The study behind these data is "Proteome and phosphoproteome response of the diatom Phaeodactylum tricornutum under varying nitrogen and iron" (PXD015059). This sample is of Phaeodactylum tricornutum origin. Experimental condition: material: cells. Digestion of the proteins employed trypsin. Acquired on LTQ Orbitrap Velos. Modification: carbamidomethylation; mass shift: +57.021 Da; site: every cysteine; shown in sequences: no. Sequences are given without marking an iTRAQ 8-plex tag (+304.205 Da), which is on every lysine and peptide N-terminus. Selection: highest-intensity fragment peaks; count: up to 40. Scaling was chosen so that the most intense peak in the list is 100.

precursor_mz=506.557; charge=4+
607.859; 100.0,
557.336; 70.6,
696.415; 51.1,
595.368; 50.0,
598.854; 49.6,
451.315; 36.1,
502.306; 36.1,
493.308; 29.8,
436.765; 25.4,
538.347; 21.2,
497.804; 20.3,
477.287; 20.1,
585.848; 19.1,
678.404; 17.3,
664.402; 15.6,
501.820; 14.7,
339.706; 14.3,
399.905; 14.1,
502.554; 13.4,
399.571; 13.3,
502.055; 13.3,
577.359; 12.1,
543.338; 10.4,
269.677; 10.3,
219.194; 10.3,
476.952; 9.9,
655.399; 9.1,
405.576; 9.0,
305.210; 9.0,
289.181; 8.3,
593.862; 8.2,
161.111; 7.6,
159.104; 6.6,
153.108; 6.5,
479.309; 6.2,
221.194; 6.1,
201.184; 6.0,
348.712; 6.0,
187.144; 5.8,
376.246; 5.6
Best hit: TRPVNLQTLTGSK, probability 0.99
Mods: only the fixed ones
Share of listed intensity explained: 75%
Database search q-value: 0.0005
Protein: Prohibitin (PHATRDRAFT_12799, B7G0J8)
Species: Phaeodactylum tricornutum
Residues the ladder does not order: T1-N5
What each peak is: 451.315 y1 +K | 538.347 y2 +S | 269.677 y2^2 | 595.368 y3 +G | 696.415 y4 +T | 348.712 y4^2 | 436.765 b5^2 | 493.308 b6^2 +L | 557.336 b7^2 +Q | 607.859 b8^2 +T | 664.402 b9^2 +L | 577.359 y3-18 | 289.181 y3-18^2 | 678.404 y4-18 | 339.706 y4-18^2 | 598.854 b8-18^2 | 655.399 b9-18^2 | 502.055 parent-18^4 | 502.306 parent-17^4 | 305.210 whole tag | 502.554 parent-17^4 iso1